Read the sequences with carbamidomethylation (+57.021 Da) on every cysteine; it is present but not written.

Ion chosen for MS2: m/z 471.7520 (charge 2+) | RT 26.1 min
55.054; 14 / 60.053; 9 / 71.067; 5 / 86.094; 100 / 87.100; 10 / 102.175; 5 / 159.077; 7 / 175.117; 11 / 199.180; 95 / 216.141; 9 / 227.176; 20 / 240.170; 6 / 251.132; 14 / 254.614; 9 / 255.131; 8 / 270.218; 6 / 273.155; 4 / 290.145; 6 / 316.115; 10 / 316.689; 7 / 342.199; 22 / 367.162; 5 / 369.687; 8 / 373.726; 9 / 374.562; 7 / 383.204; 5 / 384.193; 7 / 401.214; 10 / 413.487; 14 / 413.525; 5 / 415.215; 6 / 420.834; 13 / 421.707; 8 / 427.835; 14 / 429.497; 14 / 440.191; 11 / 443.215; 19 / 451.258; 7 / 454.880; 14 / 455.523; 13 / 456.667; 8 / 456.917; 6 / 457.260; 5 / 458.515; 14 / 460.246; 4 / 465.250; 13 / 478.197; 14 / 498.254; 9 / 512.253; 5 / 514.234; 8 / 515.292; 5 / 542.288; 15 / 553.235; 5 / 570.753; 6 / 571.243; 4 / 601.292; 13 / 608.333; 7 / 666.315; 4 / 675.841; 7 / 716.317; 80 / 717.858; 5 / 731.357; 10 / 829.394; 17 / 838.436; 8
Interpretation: LIDAEPER (almost certain)
Modifications: none; Mass error: +8.1 ppm; Bonds covered: 5 of 7; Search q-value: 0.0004; Protein match: Probable thymidylate kinase (tmk, I3R6U2); Residues whose order the peaks leave open: A4-E5, P6-E7
Peak assignments: imm. L/I (86.094) | y1+ (175.117) | a2+ (199.180) | b2+ (227.176) | int(DAE) (316.115) | b3+ (342.199) | y3-H2O+ (383.204) | y3-NH3+ (384.193) | y3+ (401.214) | y4-H2O+ (512.253) | b5+ (542.288) | y5+ (601.292) | y6+ (716.317) | y7+ (829.394)

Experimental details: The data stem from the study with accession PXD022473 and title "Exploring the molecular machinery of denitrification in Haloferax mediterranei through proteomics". Taxonomy: Haloferax mediterranei ATCC 33500. The digest was prepared with trypsin. The technique used to fragment the peptides was CID.